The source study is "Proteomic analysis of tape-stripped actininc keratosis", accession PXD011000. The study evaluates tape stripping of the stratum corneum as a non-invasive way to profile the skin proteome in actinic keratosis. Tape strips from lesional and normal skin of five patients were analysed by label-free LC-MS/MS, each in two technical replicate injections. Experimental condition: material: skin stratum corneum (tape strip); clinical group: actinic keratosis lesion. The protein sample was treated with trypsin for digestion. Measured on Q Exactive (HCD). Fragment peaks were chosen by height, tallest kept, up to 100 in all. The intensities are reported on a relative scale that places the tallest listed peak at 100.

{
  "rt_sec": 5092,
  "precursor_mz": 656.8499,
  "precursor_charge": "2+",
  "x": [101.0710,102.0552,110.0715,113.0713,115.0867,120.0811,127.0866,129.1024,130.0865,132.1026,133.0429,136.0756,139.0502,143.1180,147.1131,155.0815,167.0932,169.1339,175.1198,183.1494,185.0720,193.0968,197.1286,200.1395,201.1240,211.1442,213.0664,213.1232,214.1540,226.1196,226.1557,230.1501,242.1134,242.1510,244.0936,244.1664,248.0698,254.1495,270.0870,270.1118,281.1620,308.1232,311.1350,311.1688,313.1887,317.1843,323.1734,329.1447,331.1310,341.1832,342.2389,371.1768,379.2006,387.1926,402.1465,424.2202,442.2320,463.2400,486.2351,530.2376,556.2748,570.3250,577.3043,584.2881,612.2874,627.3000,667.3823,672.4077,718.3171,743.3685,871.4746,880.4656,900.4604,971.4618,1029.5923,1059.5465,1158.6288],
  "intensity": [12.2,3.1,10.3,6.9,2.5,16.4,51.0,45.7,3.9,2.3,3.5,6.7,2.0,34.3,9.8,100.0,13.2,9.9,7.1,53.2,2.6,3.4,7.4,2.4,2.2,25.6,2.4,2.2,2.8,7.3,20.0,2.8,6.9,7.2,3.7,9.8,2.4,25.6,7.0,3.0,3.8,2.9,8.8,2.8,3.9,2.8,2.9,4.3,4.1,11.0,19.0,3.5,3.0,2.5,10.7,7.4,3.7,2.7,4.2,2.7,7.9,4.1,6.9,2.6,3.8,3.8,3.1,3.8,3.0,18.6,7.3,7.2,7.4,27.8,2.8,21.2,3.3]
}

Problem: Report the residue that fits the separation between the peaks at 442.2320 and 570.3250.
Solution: It works out to 128.0930, which fits lysine (K) (residue mass 128.0950).

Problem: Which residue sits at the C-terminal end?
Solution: L/I, leucine or isoleucine.

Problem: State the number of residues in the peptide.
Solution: Number of residues: 13.

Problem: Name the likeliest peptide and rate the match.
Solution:
#1 GPVSTKPGSC(+57.02)PII | confident, 99%

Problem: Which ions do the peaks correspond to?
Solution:
mz,ion
127.0866,a2
132.1026,y1
133.0429,imm C(cam)
155.0815,b2
169.1339,internal PV-CO
183.1494,internal PI-CO
197.1286,internal PV
211.1442,internal PI
226.1557,a3
230.1501,internal TK
242.1134,internal PGS
248.0698,internal SC(+57.02)
254.1495,b3
313.1887,a4
317.1843,internal STK
323.1734,b4-H2O
341.1832,b4
342.2389,y3
371.1768,internal C(+57.02)PI
402.1465,internal PGSC(+57.02)
424.2202,b5-H2O
442.2320,b5
486.2351,b10++
570.3250,b6
667.3823,b7
743.3685,y7
871.4746,y8
971.4618,b10
1059.5465,y10
1158.6288,y11

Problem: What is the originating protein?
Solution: Elafin (PI3, P19957), residues 67 to 79.

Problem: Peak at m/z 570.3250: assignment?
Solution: The peak at m/z 570.3250 belongs to b6, i.e. the first 6 residues (GPVSTK), charge 1+.